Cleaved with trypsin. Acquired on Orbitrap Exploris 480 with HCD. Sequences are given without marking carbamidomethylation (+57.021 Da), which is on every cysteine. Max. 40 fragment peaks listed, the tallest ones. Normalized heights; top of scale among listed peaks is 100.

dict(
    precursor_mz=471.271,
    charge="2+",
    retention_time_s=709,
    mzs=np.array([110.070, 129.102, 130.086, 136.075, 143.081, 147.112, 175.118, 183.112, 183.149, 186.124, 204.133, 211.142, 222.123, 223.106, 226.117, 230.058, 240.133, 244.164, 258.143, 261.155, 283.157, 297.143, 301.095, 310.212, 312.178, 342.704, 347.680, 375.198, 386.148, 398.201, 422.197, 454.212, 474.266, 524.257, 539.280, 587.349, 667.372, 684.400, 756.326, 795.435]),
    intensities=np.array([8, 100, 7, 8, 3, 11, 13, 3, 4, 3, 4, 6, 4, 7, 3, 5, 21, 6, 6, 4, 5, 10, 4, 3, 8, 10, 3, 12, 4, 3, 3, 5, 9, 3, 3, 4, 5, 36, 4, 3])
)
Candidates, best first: {"KEPLVNNK": "very strong, 99%"}
Modifications: none
Formula: C41H72N12O13
Intensity explained: 64%
Precursor neutral mass: 940.527 Da
Residues whose order the peaks leave open: K1-E2
Assignments: 129.10 -> y1-18, 130.09 -> y1-17, 147.11 -> y1, 240.13 -> b2-18, 258.14 -> b2, 261.16 -> y2, 310.21 -> int. PLV, 342.70 -> y6(2+), 375.20 -> y3, 474.27 -> y4, 587.35 -> y5, 667.37 -> y6-17, 684.40 -> y6, 795.44 -> b7